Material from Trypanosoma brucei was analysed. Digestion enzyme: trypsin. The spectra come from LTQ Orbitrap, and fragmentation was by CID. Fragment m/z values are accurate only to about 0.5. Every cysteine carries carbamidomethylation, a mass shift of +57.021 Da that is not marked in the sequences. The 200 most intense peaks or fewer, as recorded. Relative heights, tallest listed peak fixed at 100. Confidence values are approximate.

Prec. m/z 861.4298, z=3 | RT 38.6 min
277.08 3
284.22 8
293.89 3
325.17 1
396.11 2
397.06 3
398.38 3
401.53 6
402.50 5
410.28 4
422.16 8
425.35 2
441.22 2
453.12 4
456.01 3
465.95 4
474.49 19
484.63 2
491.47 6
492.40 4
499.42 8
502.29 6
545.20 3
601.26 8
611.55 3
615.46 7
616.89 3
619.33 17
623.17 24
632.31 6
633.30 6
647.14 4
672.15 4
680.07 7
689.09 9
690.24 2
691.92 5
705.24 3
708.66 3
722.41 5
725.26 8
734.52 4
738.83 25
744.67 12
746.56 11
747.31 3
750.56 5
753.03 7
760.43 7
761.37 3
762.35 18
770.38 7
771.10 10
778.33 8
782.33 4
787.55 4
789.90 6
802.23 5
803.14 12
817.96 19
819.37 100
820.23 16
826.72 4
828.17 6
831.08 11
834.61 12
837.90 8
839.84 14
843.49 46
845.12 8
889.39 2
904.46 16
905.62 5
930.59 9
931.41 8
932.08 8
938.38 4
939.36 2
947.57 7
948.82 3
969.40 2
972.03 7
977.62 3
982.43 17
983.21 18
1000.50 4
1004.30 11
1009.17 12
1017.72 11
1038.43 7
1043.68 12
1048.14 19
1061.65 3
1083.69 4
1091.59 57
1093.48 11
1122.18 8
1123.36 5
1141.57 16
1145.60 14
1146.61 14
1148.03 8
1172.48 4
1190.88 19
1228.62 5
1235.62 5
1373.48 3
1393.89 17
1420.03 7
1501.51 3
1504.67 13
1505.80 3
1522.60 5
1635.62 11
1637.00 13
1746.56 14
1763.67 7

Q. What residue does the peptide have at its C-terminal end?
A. Lysine, K.

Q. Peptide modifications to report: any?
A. No.

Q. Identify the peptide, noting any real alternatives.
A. TTVVSMPCQELFELQPVGYQQK (prob. 99%)

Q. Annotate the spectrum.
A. 474.49 (y8^2+) | 601.26 (b6-H2O) | 619.33 (b6) | 623.17 (y5) | 722.41 (y6) | 725.26 (y12^2+) | 789.90 (y13^2+) | 819.37 (y7) | 820.23 (y7 13C) | 845.12 (y14-H2O^2+) | 947.57 (y8) | 982.43 (y16^2+) | 1004.30 (b9) | 1009.17 (b18^2+) | 1043.68 (y9-NH3) | 1048.14 (y17^2+) | 1091.59 (y18^2+) | 1145.60 (b20-H2O^2+) | 1190.88 (y20^2+) | 1504.67 (b13-H2O) | 1505.80 (b13-H2O 13C) | 1522.60 (b13) | 1635.62 (b14) | 1763.67 (b15)